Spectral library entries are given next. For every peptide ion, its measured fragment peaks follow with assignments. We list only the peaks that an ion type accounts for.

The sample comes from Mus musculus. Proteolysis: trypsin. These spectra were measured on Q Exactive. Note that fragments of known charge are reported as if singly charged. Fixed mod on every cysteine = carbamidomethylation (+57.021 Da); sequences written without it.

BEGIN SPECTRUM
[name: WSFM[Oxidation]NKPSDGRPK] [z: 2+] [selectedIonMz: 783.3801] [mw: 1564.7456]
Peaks
120.080/11 (F immonium)
129.102/23 (y1-H2O)
147.113/2 (y1)
159.091/18 (W immonium)
243.145/7 (int. NK)
244.165/7 (y2)
256.107/14 (b2-H2O)
274.119/10 (b2)
295.111/3 (int. FM[Oxidation])
403.176/9 (b3-H2O)
440.261/4 (y4-NH3)
457.287/46 (y4)
513.240/3 (int. PSDGR)
756.399/100 (y7)
884.485/3 (y8)
998.531/7 (y9)
END SPECTRUM
Confidence in the match: 99%

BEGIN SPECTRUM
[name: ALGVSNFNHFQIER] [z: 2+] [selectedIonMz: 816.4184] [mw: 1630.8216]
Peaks
120.081/19 (F immonium)
157.133/57 (a2)
175.119/89 (y1)
185.128/68 (b2)
242.150/100 (b3)
304.162/47 (y2)
417.244/9 (y3)
545.305/17 (y4)
692.375/14 (y5)
943.477/13 (y7)
944.480/14 (y7 isotope)
1291.628/48 (y10)
END SPECTRUM
Confidence in the match: 99%

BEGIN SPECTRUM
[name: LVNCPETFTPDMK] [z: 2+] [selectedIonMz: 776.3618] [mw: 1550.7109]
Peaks
120.081/13 (F immonium)
129.102/31 (y1-H2O)
130.086/9 (y1-NH3)
133.043/6 (C(cam) immonium)
147.113/37 (y1)
185.165/100 (a2)
213.160/55 (b2)
278.153/72 (y2)
310.139/13 (int. PET-H2O)
327.203/29 (b3)
328.149/10 (int. PET)
472.222/9 (y4-H2O)
475.219/5 (int. PETF)
490.235/95 (y4)
591.284/29 (y5)
839.391/6 (y7)
1065.490/59 (y9)
END SPECTRUM
Confidence in the match: 99%